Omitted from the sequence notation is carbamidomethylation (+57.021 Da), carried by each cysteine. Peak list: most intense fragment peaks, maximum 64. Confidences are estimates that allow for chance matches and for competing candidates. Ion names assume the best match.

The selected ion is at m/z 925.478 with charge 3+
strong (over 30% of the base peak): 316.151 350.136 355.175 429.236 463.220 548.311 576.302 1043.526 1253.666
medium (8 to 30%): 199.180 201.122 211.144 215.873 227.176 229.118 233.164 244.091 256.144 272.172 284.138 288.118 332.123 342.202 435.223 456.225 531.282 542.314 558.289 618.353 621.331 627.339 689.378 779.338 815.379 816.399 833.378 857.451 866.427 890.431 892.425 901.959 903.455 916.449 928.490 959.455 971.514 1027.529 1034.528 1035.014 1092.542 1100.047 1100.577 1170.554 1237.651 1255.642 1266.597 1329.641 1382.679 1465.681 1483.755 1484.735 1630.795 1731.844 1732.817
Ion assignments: none made
Candidate: unknown
Precursor neutral mass: 2773.412 Da

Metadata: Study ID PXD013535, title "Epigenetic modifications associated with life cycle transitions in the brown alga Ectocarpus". Biological source: Ectocarpus siliculosus. Sample conditions: strain: Ec32; material: histones from isolated nuclei; extract: acid-extracted histones, SDS-PAGE gel band, protease digest. Digestion: trypsin. For these measurements the instrument was Q Exactive HF-X and fragmentation was done by HCD.